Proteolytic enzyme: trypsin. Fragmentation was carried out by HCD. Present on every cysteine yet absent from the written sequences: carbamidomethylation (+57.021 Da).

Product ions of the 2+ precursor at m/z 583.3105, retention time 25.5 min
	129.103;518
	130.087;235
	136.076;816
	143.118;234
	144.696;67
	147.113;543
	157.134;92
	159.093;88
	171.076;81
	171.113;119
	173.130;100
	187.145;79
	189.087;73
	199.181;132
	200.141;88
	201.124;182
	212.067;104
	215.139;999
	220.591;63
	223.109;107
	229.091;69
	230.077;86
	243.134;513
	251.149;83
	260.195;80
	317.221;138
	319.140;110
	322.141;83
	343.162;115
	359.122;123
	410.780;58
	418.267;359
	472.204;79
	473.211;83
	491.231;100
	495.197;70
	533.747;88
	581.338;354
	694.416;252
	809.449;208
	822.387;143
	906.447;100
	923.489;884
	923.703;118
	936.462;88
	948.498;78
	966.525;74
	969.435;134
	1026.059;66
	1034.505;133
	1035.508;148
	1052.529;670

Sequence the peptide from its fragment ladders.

The neutral mass calculated from the precursor m/z 583.3105 and charge 2+ is 1164.606 Da.

The y series is read from the C-terminus and starts from water plus a proton (19.018):
y1 147.113: +128.095 = K
y2 260.195: +113.082 = L/I
y3 317.221: +57.026 = G
y4 418.267: +101.046 = T
y5 581.338: +163.071 = Y
y6 694.416: +113.078 = L/I
y7 809.449: +115.033 = D
y8 923.489: +114.040 = N
y9 1052.529: +129.040 = E
Last y -> MH+ (whole peptide): 113.08 = L/I

Reading from the N-terminal end, the b series starts at a proton (1.007):
b2 243.134: +242.127 = a gap consistent with E + L/I, or K + N
b4 472.204: +229.070 = a gap consistent with D + N

matched_peptide = IENDLYTGLK; calculated_mass = 1164.603 Da. Caveat: nothing in these steps tells L from I.

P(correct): 99%
Peak assignments: 147.11 y1, 260.20 y2, 317.22 y3, 418.27 y4, 581.34 y5, 694.42 y6, 809.45 y7, 923.49 y8, 1052.53 y9, 243.13 b2, 472.20 b4, 129.10 y1-H2O, 130.09 y1-NH3, 906.45 y8-NH3, 1034.51 y9-H2O, 1035.51 y9-NH3, 215.14 a2, 143.12 internal GL-CO, 171.11 internal GL, 230.08 internal ND, 322.14 internal YTG, 343.16 internal NDL, 359.12 internal END, 136.08 Imm-Y